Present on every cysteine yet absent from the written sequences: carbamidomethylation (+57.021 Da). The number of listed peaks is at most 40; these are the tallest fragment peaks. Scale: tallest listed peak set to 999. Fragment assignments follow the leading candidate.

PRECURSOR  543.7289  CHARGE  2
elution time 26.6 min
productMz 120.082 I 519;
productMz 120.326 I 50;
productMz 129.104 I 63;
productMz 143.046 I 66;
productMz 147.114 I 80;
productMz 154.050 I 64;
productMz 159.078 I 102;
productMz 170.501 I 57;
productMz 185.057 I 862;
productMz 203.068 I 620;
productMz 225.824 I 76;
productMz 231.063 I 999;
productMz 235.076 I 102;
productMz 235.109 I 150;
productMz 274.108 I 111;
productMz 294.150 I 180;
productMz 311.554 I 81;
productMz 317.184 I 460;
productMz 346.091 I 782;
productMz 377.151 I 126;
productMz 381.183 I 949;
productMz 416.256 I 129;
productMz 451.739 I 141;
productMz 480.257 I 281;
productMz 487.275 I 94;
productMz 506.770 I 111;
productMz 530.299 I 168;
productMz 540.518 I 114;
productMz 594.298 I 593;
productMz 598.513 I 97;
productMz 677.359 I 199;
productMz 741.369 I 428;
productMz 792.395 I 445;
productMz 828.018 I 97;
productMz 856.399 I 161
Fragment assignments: y1 (147.114), y2 (294.150), y3 (381.183), y4 (480.257), y5 (594.298), y6 (741.369), y7 (856.399), b2 (231.063), b3 (346.091), y1-H2O (129.104), y3-CH4SO (317.184), y4-CH4SO (416.256), y5-CH4SO (530.299), y7-CH4SO (792.395), a2 (203.068), SM(ox) internal (235.076), DFN internal (377.151), immonium F (120.082)
Interpretation: DDDFNVSM(ox)K
Conf.: confident, 99%
Mods: oxidation on M8
Theoretical neutral mass: 1085.4335 Da
Error: +8.9 ppm
Matched intensity: 74%
Source protein: Rho guanine nucleotide exchange factor 9 (ARHGEF9, O43307)
Position in protein: 381-389
Protein's organism: Homo sapiens

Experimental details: The sample originates from Homo sapiens. Digestion was done with trypsin. Fragmentation mode: HCD.